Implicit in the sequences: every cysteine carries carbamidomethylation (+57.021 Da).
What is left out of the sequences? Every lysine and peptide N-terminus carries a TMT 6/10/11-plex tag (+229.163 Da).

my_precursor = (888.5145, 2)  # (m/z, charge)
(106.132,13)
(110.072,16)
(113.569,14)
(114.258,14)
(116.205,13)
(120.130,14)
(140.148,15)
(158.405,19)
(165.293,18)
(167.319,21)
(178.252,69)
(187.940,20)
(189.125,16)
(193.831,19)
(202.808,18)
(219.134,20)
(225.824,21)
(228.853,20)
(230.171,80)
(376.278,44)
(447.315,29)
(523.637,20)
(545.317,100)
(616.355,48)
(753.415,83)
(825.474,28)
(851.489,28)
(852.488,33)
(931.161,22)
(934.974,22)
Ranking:
* TVDAHVVSYQAK [0.99]
Modified residues: only the fixed ones; Formula: C74[13C]8H132N18[15N]2O23; Theoretical neutral mass: 1774.9983 Da; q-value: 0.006; From protein: Ubiquitin-associated-domain-containing protein (Dhaf_2232, B8FSQ4); Residues: 60-71; Organism: Desulfitobacterium hafniense
Marked peaks: 376.28 = y1 +K, 447.32 = y2 +A, 825.47 = y5 +SYQ, 545.32 = b3 +TVD, 616.36 = b4 +A, 753.42 = b5 +H, 852.49 = b6 +V, 110.07 = Imm-H, 230.17 = cleaved tag

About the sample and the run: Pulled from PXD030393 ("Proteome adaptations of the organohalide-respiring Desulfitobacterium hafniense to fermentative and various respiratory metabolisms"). Sample: Desulfitobacterium hafniense DCB-2. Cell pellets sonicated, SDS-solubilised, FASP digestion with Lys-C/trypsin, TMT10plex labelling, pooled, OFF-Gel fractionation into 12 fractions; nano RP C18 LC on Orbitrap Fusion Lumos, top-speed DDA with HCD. Conditions of this sample: strain: DCB-2; material: cells; extract: OFF-Gel peptide fraction; fraction: 09. The sample was digested using trypsin. Fragment spectra were generated by HCD and measured on Orbitrap Fusion Lumos.